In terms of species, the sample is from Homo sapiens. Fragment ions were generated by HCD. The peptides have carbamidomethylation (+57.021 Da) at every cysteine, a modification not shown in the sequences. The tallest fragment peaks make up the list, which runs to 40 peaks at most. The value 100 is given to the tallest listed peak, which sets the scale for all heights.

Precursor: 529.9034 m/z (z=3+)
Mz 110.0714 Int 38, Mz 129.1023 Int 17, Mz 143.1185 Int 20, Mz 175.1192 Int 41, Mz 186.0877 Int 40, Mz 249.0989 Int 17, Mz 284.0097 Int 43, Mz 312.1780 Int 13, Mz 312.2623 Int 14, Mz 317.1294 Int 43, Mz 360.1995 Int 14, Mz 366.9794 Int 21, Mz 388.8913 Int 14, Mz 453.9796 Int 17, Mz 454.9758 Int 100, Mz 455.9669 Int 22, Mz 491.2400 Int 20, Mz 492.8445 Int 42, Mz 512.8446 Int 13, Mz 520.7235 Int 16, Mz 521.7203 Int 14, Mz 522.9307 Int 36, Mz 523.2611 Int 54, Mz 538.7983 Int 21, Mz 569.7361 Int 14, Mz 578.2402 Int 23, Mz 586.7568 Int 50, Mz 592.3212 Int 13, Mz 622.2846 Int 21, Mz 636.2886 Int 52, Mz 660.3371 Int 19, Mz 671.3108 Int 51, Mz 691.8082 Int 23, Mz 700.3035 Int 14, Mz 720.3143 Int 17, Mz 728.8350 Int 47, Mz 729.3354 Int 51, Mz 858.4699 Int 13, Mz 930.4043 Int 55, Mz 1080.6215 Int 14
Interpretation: MGQVNQGNHMMGQR (very strong)
Molecular formula: C61H102N24O20S3
Monoisotopic mass: 1586.6864 Da
Backbone bonds with an ion: 8 of 13
From protein: Protein SSXT (SS18, Q15532)
Position in protein: 235-248
Protein's organism: Homo sapiens
Neutral mass: 1586.688 Da
Stretches of unproven order: G2-Q3, N5-Q6, G7-H9, G12-Q13
Peak labels: 175.1192: y(1) | 360.1995: y(3) | 491.2400: y(4) | 622.2846: y(5) | 930.4043: y(8) | 586.7568: y(10) 2+ | 636.2886: y(11) 2+ | 728.8350: y(13) 2+ | 317.1294: b(3) | 578.2402: y(10)-NH3 2+ | 691.8082: y(12)-NH3 2+ | 720.3143: y(13)-NH3 2+ | 110.0714: imm(H) | 729.3354: y(13) 2+ M+1